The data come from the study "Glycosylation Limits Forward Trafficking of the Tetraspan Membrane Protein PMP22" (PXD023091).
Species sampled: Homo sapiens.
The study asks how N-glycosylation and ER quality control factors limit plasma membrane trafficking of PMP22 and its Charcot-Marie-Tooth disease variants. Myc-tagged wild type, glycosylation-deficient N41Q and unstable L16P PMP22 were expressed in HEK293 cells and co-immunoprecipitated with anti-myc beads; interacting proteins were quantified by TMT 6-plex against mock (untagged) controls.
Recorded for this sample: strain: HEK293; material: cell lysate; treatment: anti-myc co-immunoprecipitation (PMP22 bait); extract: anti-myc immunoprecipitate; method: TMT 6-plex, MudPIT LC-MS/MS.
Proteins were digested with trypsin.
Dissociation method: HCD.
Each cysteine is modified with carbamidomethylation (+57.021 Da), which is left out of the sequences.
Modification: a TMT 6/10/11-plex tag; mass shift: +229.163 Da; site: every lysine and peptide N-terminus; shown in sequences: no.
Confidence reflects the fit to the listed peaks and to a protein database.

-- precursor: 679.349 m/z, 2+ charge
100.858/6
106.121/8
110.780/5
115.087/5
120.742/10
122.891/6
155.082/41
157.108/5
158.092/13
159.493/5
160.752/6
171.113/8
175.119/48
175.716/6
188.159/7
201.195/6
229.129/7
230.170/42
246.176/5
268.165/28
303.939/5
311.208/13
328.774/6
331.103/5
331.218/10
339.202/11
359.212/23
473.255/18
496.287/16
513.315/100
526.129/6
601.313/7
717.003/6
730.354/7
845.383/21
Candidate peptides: {"ENAGEDPGLAR": "99%"}
Chemical formula: C53[13C]4H93N16[15N]O21
Matched intensity: 78%
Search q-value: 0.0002
Protein match: Dermcidin (DCD, P81605)
Residues: 43-53
Organism: Homo sapiens
Observed mass: 1356.683 Da
Residues whose order the peaks leave open: A3-G4, P7-A10
Peak labels:
y5: 513.315
y1: 175.119
intact tag: 230.170
PG internal: 155.082
PGL internal: 268.165
b1: 359.212
b6: 845.383
b2: 473.255
y5-NH3: 496.287
y1-NH3: 158.092
PGLA internal: 339.202
a1: 331.218
GL internal: 171.113
b4: 601.313
b5: 730.354
y2-NH3: 229.129
y1-H2O: 157.108